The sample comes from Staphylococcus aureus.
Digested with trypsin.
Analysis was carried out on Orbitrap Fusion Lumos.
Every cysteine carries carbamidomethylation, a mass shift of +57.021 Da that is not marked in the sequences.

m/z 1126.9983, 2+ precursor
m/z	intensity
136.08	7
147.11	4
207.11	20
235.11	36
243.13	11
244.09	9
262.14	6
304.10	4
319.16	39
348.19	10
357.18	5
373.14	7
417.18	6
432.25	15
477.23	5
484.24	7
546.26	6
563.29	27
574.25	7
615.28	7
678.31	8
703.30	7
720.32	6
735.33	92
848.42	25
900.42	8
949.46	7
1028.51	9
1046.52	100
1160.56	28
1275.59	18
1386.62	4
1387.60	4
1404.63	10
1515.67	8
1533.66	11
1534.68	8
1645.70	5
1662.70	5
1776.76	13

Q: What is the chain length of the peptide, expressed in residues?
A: The peptide has 20 residues.

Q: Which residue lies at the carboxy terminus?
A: Lysine, written K.

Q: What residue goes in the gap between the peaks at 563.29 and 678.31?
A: The difference is 115.02, which corresponds to aspartate (D), residue mass 115.03.

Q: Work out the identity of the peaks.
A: y1 at 147.11 | y2 at 262.14 | y3 at 319.16 | y4 at 432.25 | y5 at 563.29 | y6 at 678.31 | y7 at 735.33 | y8 at 848.42 | y9 at 949.46 | y10 at 1046.52 | y11 at 1160.56 | y12 at 1275.59 | y13 at 1404.63 | y16 at 1776.76 | b2 at 235.11 | b3 at 348.19 | b4 at 477.23 | b6 at 720.32 | y5-NH3 at 546.26 | y10-H2O at 1028.51 | y13-H2O at 1386.62 | y13-NH3 at 1387.60 | y14-H2O at 1515.67 | b5-NH3 at 574.25 | b6-NH3 at 703.30 | a2 at 207.11 | internal-LE at 243.13 | internal-EN at 244.09 | internal-GDM at 304.10 | internal-LEN at 357.18 | internal-ENE at 373.14 | internal-IGDM at 417.18 | internal-PTIGD at 484.24 | internal-PTIGDM at 615.28 | imm(Y) at 136.08

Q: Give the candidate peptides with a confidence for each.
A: AYLENEEEDNPTIGDMIGDK (confidence 0.99)

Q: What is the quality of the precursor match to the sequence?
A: Calc. m/z 1126.9968, error +1.3 ppm.

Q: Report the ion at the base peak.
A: The signal at m/z 1046.52 corresponds to y10, namely the last 10 residues (PTIGDMIGDK), charge 1+.

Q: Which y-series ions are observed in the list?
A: y1, y2, y3, y4, y5, y6, y7, y8, y9, y10, y11, y12, y13 and y16.